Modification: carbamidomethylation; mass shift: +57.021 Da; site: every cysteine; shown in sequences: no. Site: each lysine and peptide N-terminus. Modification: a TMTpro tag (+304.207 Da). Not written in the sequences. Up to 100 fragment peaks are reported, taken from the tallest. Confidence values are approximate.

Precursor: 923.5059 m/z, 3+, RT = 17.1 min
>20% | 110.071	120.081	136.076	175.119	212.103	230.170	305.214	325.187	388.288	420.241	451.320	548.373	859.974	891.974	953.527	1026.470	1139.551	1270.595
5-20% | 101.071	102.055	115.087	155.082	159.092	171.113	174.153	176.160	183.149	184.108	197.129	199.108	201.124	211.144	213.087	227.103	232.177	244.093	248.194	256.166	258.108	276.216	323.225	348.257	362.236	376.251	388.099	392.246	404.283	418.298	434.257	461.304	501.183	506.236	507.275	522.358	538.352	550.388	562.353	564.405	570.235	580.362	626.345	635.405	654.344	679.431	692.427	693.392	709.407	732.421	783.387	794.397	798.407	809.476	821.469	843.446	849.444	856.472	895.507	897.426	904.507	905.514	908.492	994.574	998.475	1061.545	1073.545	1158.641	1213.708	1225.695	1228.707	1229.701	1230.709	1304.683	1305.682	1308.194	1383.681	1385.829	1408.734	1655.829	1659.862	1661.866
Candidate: DSFENELMIKPFEEK 99%
Mods: only the fixed ones
Chemical formula: C107[13C]21H201N21[15N]6O37S
Bonds covered: 14 of 14
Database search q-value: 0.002
Protein's organism: Mus musculus
Observed mass: 2767.496 Da
Interpreted peaks:
y1 +K	451.320
y2 +E	580.362
y3 +E	709.407
y4 +F	856.472
y5 +P	953.527
y6 +K	1385.829
b1 +D	420.241
b2 +S	507.275
b3 +F	654.344
b4 +E	783.387
b5 +N	897.426
b6 +E	1026.470
b7 +L	1139.551
b8 +M	1270.595
b9 +I	1383.681
b10++ +K	908.492
y2-H2O	562.353
a1	392.246
a3	626.345
a6	998.475
imm. E	102.055
imm. F	120.081
cleaved tag	305.214

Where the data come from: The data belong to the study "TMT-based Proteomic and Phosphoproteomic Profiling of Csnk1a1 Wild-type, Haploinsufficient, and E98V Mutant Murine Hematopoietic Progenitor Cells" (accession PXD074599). Source species: Mus musculus. Sample conditions: material: hematopoietic progenitor cells; extract: total proteome; mixed genotypes: Csnk1a1 wild type, heterozygous floxed, haploinsufficient, E98V mutant; fraction: 28. Proteins were proteolysed with trypsin. How were the spectra acquired? On Orbitrap Exploris 480, using HCD.